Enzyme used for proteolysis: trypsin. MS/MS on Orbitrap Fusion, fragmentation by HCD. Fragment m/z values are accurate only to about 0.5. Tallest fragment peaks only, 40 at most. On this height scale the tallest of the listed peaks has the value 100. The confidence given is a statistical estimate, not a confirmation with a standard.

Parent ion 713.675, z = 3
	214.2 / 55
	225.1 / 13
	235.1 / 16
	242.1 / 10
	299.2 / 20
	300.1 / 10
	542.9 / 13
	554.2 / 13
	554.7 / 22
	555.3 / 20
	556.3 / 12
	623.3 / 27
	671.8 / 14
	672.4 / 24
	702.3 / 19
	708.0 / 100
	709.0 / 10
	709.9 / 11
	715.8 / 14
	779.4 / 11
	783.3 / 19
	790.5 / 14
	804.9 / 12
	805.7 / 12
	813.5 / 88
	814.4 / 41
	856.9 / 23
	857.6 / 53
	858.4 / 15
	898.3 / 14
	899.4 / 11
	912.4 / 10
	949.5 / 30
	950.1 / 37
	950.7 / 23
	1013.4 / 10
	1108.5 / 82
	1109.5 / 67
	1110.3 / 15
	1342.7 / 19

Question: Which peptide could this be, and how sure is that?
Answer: QLGQSPVSPHPIDNDSYER [0.99]

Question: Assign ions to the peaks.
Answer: 214.2 a2, 225.1 b2-NH3, 242.1 b2, 299.2 b3, 542.9 y14³⁺, 554.2 y4, 554.7 y9²⁺, 623.3 y10²⁺, 671.8 y11²⁺, 708.0 parent-H2O³⁺, 715.8 y12²⁺, 779.4 b8-H2O, 783.3 y6, 813.5 y14²⁺, 856.9 y15²⁺, 898.3 y7, 912.4 y16-NH3²⁺ or y16-H2O²⁺, 949.5 y17²⁺, 1108.5 y9, 1109.5 y9 iso1, 1342.7 y11

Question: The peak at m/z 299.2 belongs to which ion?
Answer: m/z 299.2: b3, the first 3 residues (QLG), charge 1+.

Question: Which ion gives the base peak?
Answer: That peak, m/z 708.0, is parent-H2O³⁺: the whole peptide after loss of water.

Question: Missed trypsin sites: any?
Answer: No missed sites.

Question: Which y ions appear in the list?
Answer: y4, y6, y7, y9, y10, y11, y12, y14, y15 and y17.